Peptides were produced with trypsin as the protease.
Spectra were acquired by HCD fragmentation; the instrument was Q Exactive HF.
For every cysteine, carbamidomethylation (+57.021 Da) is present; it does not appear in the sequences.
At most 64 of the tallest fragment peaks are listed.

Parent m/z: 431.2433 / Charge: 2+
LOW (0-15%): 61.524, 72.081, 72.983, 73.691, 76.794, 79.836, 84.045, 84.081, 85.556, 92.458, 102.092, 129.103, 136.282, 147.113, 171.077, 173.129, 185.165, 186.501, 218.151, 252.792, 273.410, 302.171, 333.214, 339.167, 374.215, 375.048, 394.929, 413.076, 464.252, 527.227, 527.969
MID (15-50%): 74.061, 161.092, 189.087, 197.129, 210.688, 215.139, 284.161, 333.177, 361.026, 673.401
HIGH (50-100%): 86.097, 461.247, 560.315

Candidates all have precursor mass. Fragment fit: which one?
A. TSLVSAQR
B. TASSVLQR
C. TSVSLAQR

Select A (TSLVSAQR).

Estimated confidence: good
Fragment ions:
- 72.081: immonium V
- 74.061: a1
- 84.045: immonium Q-NH3
- 86.097: immonium L/I
- 161.092: a2
- 171.077: b2-H2O
- 189.087: b2
- 284.161: b3-H2O
- 302.171: b3
- 374.215: y3
- 461.247: y4
- 560.315: y5
- 673.401: y6